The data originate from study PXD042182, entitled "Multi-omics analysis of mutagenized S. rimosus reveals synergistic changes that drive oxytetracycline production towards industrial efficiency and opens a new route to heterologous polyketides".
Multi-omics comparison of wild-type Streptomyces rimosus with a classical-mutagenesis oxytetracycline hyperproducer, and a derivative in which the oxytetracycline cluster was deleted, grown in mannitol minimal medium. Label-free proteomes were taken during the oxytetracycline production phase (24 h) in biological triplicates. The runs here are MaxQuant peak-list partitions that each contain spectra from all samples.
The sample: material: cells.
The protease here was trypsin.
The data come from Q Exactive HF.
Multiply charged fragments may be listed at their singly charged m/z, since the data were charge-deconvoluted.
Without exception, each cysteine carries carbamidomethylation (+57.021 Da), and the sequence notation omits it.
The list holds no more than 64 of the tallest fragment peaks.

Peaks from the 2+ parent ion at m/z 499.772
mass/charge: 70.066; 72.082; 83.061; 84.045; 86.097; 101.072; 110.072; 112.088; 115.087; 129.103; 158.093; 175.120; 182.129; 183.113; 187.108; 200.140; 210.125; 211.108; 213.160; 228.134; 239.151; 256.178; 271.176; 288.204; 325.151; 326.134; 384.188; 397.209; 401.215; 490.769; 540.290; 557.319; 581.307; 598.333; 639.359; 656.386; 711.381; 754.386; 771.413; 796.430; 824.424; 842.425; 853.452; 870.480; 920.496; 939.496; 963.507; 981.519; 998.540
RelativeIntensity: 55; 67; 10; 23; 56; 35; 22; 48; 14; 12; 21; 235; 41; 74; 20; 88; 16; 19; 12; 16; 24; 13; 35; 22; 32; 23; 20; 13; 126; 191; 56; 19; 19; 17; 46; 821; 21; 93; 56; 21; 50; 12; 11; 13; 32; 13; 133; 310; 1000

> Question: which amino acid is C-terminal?
Arginine (R)

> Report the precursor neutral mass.
The value is 997.529 Da, the product of (m/z − 1.00728) and 2.

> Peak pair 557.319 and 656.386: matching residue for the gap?
Gap of 99.067 observed, consistent with residue mass 99.068 for valine (V).

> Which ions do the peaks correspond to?
immonium P (70.066); immonium V (72.082); immonium E-H2O (84.045); a1+ (101.072); immonium R-NH3 (112.088); y1-NH3+ (158.093); y1+ (175.120); a2+ (200.140); b2-H2O+ (210.125); b2-NH3+ (211.108); b2+ (228.134); internal-VR (256.178); b3-H2O+ (325.151); b3-NH3+ (326.134); y3-NH3+ (384.188); y3+ (401.215); precursor-H2O++ (490.769); y4-NH3+ (540.290); y4+ (557.319); b5-NH3+ (581.307); b5+ (598.333); y5-NH3+ (639.359); y5+ (656.386); y6-NH3+ (754.386); y6+ (771.413); a7+ (796.430); b7+ (824.424); y7-NH3+ (853.452); y7+ (870.480); precursor+ (998.540)

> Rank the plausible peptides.
QVDVRPER
Match confidence: secure, 99%

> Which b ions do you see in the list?
b2, b5 and b7.

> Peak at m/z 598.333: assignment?
The ion observed at m/z 598.333 is b5+. It represents the first 5 residues (QVDVR), charge 1+.

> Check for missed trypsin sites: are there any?
None were missed.

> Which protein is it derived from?
Pyruvate dehydrogenase (Ubiquinone) (poxB, A0ABY3YVT6), residues 291 to 298.